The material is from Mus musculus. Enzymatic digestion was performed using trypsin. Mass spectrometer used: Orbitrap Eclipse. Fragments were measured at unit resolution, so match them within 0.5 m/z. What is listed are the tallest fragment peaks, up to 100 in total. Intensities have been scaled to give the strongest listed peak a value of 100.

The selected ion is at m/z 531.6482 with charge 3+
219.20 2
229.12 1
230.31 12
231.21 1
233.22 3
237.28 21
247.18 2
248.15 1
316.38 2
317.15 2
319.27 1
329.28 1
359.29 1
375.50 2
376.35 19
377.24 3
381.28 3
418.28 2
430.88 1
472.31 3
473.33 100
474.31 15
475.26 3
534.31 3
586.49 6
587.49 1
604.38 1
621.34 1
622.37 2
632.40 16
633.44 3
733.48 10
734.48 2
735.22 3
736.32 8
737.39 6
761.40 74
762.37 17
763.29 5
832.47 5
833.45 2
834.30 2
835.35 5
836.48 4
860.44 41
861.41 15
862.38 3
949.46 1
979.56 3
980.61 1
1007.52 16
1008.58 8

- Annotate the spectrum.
  y2++ at 237.28; y1 at 376.35; y1 M+1 at 377.24; b5++ at 381.28; y6-H2O++ at 472.31; y2 at 473.33; y2 M+1 at 474.31; y3 at 586.49; y3 M+1 at 587.49; b4 at 632.40; b4 M+1 at 633.44; y4 at 733.48; y4 M+1 at 734.48; b5 at 761.40; b5 M+1 at 762.37; y5 at 832.47; y5 M+1 at 833.45; b6 at 860.44; b6 M+1 at 861.41; b7 at 1007.52; b7 M+1 at 1008.58

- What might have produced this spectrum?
  [TMT6plex]-STDVEVFLPK[TMT6plex]
Conf.: 0.99
Other candidates: -

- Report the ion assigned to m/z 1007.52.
  Peak at m/z 1007.52, assigned b7: the first 7 residues (STDVEVF), charge 1+.

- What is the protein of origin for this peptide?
  Leukocyte elastase inhibitor (Serpinb9, O08797), residues 262 to 271.

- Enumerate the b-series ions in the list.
  b4, b5, b6 and b7.

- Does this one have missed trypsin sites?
  The peptide contains none.